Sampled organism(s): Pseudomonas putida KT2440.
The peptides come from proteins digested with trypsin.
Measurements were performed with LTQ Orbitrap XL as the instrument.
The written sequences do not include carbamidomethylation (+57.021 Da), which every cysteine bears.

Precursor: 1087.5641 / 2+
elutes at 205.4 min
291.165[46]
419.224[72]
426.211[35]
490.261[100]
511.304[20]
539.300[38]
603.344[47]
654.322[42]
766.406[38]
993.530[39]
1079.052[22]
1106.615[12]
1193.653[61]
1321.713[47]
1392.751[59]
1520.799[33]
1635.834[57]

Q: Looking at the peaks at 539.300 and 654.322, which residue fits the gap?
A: The gap is 115.022, which matches aspartate (D), residue mass 115.027.

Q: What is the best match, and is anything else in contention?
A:
1. [Gln->pyro-Glu]-QKWIDQAQSLNLYIAGASGK: 0.99

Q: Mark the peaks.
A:
  490.261 y6
  419.224 y5
  1193.653 y12
  1392.751 y14
  1635.834 y16
  603.344 y7
  1321.713 y13
  291.165 y3
  654.322 b5
  993.530 y10
  539.300 b4
  766.406 y8
  426.211 b3
  1520.799 y15
  1079.052 precursor-NH3²⁺
  511.304 a4
  1106.615 y11